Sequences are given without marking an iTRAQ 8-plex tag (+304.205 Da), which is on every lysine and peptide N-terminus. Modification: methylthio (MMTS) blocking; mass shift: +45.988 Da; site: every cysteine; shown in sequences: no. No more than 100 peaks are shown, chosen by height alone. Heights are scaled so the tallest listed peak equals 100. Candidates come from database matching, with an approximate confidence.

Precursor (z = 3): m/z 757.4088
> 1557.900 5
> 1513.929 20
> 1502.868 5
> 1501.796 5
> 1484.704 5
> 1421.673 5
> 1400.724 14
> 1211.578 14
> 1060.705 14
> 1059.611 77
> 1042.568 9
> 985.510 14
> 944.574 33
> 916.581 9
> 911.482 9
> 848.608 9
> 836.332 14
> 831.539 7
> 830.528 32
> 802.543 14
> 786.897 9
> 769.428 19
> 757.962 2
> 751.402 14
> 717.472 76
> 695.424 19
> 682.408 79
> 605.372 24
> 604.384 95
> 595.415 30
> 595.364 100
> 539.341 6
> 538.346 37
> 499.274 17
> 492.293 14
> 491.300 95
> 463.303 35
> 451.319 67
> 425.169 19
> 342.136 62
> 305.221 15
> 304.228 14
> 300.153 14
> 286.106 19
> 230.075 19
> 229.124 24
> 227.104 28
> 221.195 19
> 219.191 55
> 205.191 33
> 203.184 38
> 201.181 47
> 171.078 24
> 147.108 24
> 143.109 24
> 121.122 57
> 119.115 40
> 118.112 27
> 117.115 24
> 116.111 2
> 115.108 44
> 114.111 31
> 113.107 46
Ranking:
#1 WLLLNDPEDTSSGSK - 0.99
Modified residues: only the fixed ones
Molecular formula: C86[13C]14H160N24[15N]2O33
Monoisotopic mass: 2269.2052 Da
Precursor error: -0.3 ppm
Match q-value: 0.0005
Source protein: Myoferlin (MYOF, Q9NZM1)
Location: 299-313
Protein's organism: Homo sapiens
Residues whose order the peaks leave open: P7-E8
Ion assignments: y1 at 451.319, y2 at 538.346, y3 at 595.364, y4 at 682.408, y5 at 769.428, y7 at 985.510, b1 at 491.300, b2 at 604.384, b3 at 717.472, b4 at 830.528, b5 at 944.574, b6 at 1059.611, b9 at 1400.724, b10 at 1501.796, b6-NH3 at 1042.568, a1 at 463.303, a4 at 802.543, precursor-H2O³⁺ at 751.402, internal PE at 227.104, internal ND at 230.075, reporter ion at 113.107, reporter ion at 114.111, reporter ion at 115.108, reporter ion at 116.111, reporter ion at 117.115, reporter ion at 118.112, reporter ion at 119.115, reporter ion at 121.122, b4 isotope at 831.539

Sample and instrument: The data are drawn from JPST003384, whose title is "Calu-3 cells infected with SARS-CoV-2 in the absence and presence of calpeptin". The sample material stems from Homo sapiens. The study examines how the proteome of the human lung adenocarcinoma cell line Calu-3 changes on SARS-CoV-2 infection. Infection was done with and without calpeptin, a cysteine protease inhibitor that acts on the viral protease Mpro and on host cathepsin L and calpain. Each sample was fractionated, apparently by cation exchange, and the fractions were analysed by LC-MS/MS. Cleaved with trypsin. Which instrument? TripleTOF 5600.